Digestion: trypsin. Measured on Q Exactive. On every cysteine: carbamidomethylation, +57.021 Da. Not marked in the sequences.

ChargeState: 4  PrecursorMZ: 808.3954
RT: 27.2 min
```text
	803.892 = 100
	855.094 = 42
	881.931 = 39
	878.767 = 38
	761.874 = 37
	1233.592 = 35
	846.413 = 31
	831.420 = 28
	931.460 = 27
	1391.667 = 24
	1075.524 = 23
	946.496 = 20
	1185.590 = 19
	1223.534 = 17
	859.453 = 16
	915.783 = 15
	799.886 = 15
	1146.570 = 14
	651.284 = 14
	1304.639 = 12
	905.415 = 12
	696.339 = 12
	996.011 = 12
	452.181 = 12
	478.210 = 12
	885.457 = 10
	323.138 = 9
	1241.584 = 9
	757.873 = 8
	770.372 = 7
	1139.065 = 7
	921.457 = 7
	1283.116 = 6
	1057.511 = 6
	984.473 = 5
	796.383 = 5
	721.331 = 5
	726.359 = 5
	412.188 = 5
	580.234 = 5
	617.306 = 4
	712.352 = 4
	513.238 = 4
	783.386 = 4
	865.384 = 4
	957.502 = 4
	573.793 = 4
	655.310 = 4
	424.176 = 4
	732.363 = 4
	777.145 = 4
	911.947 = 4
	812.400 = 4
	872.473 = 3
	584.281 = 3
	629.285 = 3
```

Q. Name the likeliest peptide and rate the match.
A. QGPGEQAAGSASEAKVAGATASASAESGPKVSEDK
Confidence in the match: confident, 99%

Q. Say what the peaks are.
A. 323.138: b4-NH3+; 452.181: b5-NH3+; 478.210: y4+; 573.793: y11++; 580.234: b6-NH3+; 617.306: y12++; 651.284: b7-NH3+; 696.339: y14++; 721.331: b8-H2O+; 761.874: b17-NH3++; 770.372: b17++; 783.386: y25+++; 803.892: precursor-H2O++++; 812.400: y26+++; 831.420: y27+++; 846.413: y18++; 855.094: y28+++; 859.453: y8+; 865.384: b10-H2O+; 878.767: y29+++; 881.931: y19++; 911.947: b21-NH3++; 921.457: y30+++; 931.460: y20++; 946.496: y9+; 1057.511: y10-H2O+; 1075.524: y10+; 1139.065: y24++; 1146.570: y11+; 1223.534: b14-H2O+; 1233.592: y12+; 1304.639: y13+; 1391.667: y14+

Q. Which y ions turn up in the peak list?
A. y4, y8, y9, y10, y11, y12, y13, y14, y18, y19, y20, y24, y25, y26, y27, y28, y29 and y30.